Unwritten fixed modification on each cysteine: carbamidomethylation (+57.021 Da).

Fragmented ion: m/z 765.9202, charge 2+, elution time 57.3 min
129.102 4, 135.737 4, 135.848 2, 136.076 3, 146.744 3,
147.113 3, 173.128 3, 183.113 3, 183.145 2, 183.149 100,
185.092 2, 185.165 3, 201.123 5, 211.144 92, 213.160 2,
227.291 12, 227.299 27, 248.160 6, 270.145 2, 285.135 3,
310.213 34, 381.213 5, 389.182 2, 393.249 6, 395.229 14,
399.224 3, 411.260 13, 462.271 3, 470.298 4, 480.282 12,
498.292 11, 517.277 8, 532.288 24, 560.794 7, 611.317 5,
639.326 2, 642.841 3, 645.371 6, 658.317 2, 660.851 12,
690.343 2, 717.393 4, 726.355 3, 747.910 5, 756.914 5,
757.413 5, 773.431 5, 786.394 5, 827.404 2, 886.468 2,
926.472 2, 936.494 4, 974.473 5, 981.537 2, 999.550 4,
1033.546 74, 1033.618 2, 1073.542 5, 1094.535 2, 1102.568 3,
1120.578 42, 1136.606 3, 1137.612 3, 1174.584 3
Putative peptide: PIVTSPYQIHFTK (prob. 99%)
Share of listed intensity explained: 85%
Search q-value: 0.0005
Residues whose order the peaks leave open: none
Assignments: 147.11 = y_1 | 248.16 = y_2 | 395.23 = y_3 | 532.29 = y_4 | 645.37 = y_5 | 773.43 = y_6 | 936.49 = y_7 | 1033.55 = y_8 | 517.28 = y_8^2+ | 1120.58 = y_9 | 560.79 = y_9^2+ | 611.32 = y_10^2+ | 660.85 = y_11^2+ | 717.39 = y_12^2+ | 211.14 = b_2 | 310.21 = b_3 | 411.26 = b_4 | 498.29 = b_5 | 886.47 = b_8 | 999.55 = b_9 | 1136.61 = b_10 | 129.10 = y_1-H2O | 1102.57 = y_9-H2O | 393.25 = b_4-H2O | 480.28 = b_5-H2O | 981.54 = b_9-H2O | 183.15 = a_2 | 470.30 = a_5 | 756.91 = p-H2O^2+ | 757.41 = p-NH3^2+ | 173.13 = int(VT-CO) | 183.11 = int(VT-H2O) | 185.09 = int(SP) | 185.17 = int(IV-CO) | 201.12 = int(VT) | 213.16 = int(IV) | 285.14 = int(HF) | 389.18 = int(PYQ) | 639.33 = int(PYQIH) | 786.39 = int(PYQIHF) | 136.08 = immonium Y | 1137.61 = b_10 isotope

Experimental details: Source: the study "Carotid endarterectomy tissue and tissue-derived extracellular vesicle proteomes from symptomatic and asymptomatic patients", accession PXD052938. The sample was taken from Homo sapiens. The protease here was trypsin. The instrument was Orbitrap Exploris 480, and the fragmentation method was HCD.